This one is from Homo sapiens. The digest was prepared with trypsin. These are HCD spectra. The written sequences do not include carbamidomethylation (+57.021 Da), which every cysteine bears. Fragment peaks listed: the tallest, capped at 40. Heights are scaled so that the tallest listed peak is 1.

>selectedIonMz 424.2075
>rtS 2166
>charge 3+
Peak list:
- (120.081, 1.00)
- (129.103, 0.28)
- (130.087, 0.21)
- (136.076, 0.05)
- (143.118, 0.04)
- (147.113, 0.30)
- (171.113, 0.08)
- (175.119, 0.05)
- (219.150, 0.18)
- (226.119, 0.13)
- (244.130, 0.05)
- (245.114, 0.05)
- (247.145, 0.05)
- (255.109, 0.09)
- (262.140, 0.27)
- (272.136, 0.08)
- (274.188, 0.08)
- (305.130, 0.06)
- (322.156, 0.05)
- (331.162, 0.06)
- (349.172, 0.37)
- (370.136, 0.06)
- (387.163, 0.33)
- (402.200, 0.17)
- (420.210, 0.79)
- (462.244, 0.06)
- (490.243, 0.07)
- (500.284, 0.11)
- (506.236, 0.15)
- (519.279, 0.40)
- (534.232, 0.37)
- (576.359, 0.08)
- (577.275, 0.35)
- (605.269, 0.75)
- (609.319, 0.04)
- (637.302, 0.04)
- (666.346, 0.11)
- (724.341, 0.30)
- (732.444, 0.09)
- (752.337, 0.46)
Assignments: 147.113 = y1; 262.140 = y2; 349.172 = y3; 420.210 = y4; 519.279 = y5; 666.346 = y6; 272.136 = b2; 387.163 = b3; 534.232 = b4; 605.269 = b5; 752.337 = b6; 129.103 = y1-18; 130.087 = y1-17; 244.130 = y2-18; 245.114 = y2-17; 331.162 = y3-18; 402.200 = y4-18; 255.109 = b2-17; 370.136 = b3-17; 506.236 = a4; 577.275 = a5; 724.341 = a6; 143.118 = int(VA-28); 171.113 = int(VA); 219.150 = int(FV-28); 247.145 = int(FV); 490.243 = int(RDFA); 120.081 = Imm-F
Ranking:
1) DRDFAFVASDK | 99%
PTMs: none
Theoretical neutral mass: 1269.5990 Da
Explained intensity: 90%
Bonds covered: 9 of 10
Source protein: Amyloid-beta A4 precursor protein-binding family B member 3 (APBB3, O95704)
Residues: 210-220
Observed mass: 1269.601 Da